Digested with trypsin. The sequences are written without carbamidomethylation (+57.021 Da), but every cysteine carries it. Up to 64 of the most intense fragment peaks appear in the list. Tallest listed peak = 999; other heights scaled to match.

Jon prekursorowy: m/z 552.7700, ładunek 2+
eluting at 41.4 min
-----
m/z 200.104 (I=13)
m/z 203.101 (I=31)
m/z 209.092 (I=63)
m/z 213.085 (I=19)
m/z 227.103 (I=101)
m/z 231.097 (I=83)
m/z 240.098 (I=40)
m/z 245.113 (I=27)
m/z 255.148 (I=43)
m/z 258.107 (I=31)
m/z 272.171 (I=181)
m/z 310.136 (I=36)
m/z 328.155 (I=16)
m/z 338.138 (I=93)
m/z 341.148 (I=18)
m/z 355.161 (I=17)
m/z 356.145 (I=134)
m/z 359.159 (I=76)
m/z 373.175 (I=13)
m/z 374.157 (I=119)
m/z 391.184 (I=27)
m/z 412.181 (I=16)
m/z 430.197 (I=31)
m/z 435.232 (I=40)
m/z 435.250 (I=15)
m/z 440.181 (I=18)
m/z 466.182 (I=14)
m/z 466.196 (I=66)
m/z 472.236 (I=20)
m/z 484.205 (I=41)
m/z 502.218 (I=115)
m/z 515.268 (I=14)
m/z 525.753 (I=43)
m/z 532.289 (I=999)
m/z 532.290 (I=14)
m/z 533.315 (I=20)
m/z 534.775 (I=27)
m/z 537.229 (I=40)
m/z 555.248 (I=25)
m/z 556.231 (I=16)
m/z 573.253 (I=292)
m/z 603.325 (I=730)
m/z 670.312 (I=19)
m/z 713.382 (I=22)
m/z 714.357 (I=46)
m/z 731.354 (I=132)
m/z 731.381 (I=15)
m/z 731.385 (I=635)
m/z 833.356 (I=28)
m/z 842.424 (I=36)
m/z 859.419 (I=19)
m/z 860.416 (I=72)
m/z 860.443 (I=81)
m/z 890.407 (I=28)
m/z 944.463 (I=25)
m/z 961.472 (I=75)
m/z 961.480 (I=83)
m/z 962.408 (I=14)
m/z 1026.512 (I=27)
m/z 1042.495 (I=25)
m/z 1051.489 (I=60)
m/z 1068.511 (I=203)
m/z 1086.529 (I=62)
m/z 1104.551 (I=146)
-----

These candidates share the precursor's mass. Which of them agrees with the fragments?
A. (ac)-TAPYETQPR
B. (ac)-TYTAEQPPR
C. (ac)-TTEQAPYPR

The answer is C.

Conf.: near certain, 99%
Assigned peaks: [(272.17, "y2 +PR"), (435.23, "y3 +Y"), (532.29, "y4 +P"), (603.33, "y5 +A"), (731.39, "y6 +Q"), (860.42, "y7 +E"), (961.47, "y8 +T"), (245.11, "b2 +(ac)-TT"), (374.16, "b3 +E"), (502.22, "b4 +Q"), (573.25, "b5 +A"), (670.31, "b6 +P"), (833.36, "b7 +Y"), (255.15, "y2-NH3"), (515.27, "y4-NH3"), (714.36, "y6-NH3"), (842.42, "y7-H2O"), (944.46, "y8-NH3"), (472.24, "y8-H2O 2+"), (227.10, "b2-H2O"), (356.15, "b3-H2O"), (484.21, "b4-H2O"), (555.25, "b5-H2O"), (556.23, "b5-NH3"), (200.10, "internal QA"), (203.10, "internal TE-CO"), (213.09, "internal TE-H2O"), (231.10, "internal TE"), (240.10, "internal EQ-H2O"), (258.11, "internal EQ"), (341.15, "internal TEQ-H2O"), (359.16, "internal TEQ"), (430.20, "internal TEQA")]